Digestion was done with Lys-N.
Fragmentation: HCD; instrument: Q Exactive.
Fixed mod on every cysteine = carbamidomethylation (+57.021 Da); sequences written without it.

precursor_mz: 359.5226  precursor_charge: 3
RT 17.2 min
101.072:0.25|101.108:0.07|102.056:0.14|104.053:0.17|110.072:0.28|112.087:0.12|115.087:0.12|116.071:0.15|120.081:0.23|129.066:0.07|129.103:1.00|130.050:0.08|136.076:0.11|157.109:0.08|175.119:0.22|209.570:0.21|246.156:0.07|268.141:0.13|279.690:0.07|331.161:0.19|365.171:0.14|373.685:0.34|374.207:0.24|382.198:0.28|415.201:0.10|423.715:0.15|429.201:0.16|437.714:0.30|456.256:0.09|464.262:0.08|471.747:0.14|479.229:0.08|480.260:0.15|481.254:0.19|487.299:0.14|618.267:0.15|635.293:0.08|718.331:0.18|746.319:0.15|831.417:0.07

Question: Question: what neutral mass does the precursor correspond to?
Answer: By the relation M = (m/z − 1.00728) × 3, M is 1075.546 Da.

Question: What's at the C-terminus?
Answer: Alanine, symbol A.

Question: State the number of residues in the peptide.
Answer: A total of 9 residues.

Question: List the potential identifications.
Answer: KSDMQRQLA
Chance of being right: 99%

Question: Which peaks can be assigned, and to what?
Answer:
m/z 487.299: y4
m/z 331.161: b3
m/z 373.685: b6^2
m/z 437.714: b7^2
m/z 365.171: b6-NH3^2
m/z 429.201: b7-NH3^2
m/z 101.108: a1
m/z 101.072: imm Q
m/z 104.053: imm M
m/z 112.087: imm R-NH3

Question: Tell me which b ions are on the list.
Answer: b3, b6 and b7.

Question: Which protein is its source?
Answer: Paramyosin (A0A1I8JI03), residues 1380 to 1388; number of other genes with the same peptide: 3.